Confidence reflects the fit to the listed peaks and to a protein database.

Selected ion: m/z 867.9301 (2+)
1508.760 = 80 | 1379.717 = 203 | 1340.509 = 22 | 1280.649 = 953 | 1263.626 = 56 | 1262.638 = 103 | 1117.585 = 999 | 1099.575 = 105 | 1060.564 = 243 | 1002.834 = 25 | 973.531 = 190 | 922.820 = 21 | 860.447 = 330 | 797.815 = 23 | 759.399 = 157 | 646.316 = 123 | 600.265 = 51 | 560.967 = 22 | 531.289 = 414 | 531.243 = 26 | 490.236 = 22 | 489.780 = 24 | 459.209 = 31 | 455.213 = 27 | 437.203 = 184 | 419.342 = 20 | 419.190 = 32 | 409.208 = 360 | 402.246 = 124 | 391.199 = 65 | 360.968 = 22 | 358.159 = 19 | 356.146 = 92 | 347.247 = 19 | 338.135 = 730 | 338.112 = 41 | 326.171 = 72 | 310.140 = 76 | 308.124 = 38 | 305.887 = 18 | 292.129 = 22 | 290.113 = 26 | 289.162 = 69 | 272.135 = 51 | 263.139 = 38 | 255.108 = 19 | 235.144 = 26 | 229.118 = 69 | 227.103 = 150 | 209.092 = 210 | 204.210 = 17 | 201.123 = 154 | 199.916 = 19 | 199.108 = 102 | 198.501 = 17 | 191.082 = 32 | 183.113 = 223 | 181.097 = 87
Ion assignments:
y2 +NR	289.16
y3 +I	402.25
y4 +E	531.29
y5 +D	646.32
y6 +L	759.40
y7 +T	860.45
y8 +L	973.53
y9 +S	1060.56
y10 +G	1117.59
y11 +Y	1280.65
y12 +V	1379.72
y13 +E	1508.76
b2 +EP	227.10
b3 +E	356.15
b4 +V	455.21
y2-NH3	272.14
y10-H2O	1099.58
y11-H2O	1262.64
y11-NH3	1263.63
b2-H2O	209.09
b3-H2O	338.14
b4-H2O	437.20
b5-H2O	600.27
a2	199.11
int. SL-H2O	183.11
int. SL	201.12
int. EV	229.12
int. VY-CO	235.14
int. VY	263.14
int. YGS-H2O	290.11
int. YGS	308.12
int. PEV	326.17
int. LDE	358.16
int. TLDE	459.21
Match: EPEVYGSLTLDEINR
Chance of being right: 99%
Modifications: none
Monoisotopic mass: 1733.8472 Da
Precursor error: -0.9 ppm
Intensity explained: 86%
Bonds covered: 12 of 14
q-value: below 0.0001
Source protein: 3-dehydroquinate dehydratase (aroQ, Q8KD64)
Species: Chlorobaculum tepidum
Observed mass: 1733.846 Da
Residues the ladder does not order: E1-P2, N14-R15

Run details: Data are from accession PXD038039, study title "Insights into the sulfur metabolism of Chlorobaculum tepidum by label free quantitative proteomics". The sample was taken from Chlorobaculum tepidum TLS. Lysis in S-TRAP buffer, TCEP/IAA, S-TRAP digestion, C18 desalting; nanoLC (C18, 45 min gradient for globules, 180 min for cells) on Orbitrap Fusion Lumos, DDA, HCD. Sample details: material: whole cell lysate; time: 40 hours post incubation. Protein digestion was performed with trypsin. Peptide fragmentation: HCD.